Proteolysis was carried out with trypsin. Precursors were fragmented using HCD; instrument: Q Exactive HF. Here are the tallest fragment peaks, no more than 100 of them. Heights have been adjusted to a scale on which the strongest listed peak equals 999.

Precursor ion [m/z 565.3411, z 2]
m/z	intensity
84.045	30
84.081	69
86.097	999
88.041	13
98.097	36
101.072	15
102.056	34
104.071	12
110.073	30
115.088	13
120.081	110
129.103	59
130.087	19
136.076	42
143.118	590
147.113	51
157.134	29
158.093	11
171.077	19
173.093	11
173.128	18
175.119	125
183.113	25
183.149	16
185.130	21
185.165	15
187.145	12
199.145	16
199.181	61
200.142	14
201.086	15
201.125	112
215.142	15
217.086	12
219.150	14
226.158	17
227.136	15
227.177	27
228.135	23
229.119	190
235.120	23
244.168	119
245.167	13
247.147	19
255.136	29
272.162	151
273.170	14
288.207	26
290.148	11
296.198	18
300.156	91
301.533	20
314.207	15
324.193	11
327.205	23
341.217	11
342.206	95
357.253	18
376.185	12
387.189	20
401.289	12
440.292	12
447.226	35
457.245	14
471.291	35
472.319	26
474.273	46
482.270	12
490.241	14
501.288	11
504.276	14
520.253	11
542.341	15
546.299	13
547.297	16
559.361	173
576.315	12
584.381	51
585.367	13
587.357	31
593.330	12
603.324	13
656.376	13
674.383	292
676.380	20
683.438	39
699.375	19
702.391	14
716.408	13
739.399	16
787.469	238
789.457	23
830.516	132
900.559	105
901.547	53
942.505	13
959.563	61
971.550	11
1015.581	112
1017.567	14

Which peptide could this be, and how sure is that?
[Carbamidomethyl]-IEFVLNLPK (confidence 85%)

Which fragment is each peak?
y1 +K: 147.113
y2 +P: 244.168
y3 +L: 357.253
y4 +N: 471.291
y5 +L: 584.381
y6 +V: 683.438
y7 +F: 830.516
y8 +E: 959.563
b2 +[Carbamidomethyl]-IE: 300.156
b3 +F: 447.226
b4 +V: 546.299
y1-H2O: 129.103
y1-NH3: 130.087
y2-H2O: 226.158
y2-NH3: 227.136
a1: 143.118
a2: 272.162
internal LN-CO: 200.142
internal FV-CO: 219.150
internal LN: 228.135
internal FV: 247.147
internal VLN: 327.205
internal LNL: 341.217
internal VLNL: 440.292
internal FVLN: 474.273
imm. E-H2O: 84.045
imm. K-NH3: 84.081
imm. L/I: 86.097
imm. E: 102.056
imm. F: 120.081
Probable second peptide in the scan: IDILDSALLR, 2+, precursor 564.83. Ions: y1 175.119, b2 229.119, y2 288.207, b3 342.206, y3 401.289, y5 559.361, y6 674.383, y7 787.469, y8 900.559, y9 1015.581